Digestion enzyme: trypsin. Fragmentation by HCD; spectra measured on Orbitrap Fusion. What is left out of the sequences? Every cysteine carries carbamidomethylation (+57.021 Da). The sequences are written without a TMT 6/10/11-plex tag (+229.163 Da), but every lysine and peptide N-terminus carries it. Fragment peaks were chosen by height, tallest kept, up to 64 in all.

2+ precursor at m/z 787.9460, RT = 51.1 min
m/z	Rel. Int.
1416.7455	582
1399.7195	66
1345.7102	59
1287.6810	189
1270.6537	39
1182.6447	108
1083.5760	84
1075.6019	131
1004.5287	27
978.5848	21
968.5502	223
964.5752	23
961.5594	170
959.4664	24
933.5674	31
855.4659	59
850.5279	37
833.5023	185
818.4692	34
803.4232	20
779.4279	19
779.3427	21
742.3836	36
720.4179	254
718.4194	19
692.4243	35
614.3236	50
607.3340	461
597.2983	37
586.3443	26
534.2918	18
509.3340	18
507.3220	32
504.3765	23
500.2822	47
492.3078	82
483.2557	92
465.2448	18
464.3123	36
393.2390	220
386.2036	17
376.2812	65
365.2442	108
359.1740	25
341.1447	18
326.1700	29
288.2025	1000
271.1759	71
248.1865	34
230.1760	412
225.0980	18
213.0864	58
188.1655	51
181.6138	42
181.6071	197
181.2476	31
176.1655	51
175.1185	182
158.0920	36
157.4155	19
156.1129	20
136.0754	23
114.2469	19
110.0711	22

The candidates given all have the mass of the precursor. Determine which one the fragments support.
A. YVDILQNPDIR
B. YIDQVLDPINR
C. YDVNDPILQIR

A

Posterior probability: 99%
Marked peaks:
- 175.12: y1
- 288.20: y2
- 500.28: y4
- 614.32: y5
- 742.38: y6
- 855.47: y7
- 968.55: y8
- 1083.58: y9
- 1182.64: y10
- 393.24: b1
- 492.31: b2
- 607.33: b3
- 720.42: b4
- 833.50: b5
- 961.56: b6
- 1075.60: b7
- 1287.68: b9
- 158.09: y1-NH3
- 271.18: y2-NH3
- 386.20: y3-NH3
- 483.26: y4-NH3
- 597.30: y5-NH3
- 1270.65: b9-NH3
- 365.24: a1
- 464.31: a2
- 779.43: precursor-NH3++
- 213.09: internal PD
- 326.17: internal PDI
- 136.08: immonium Y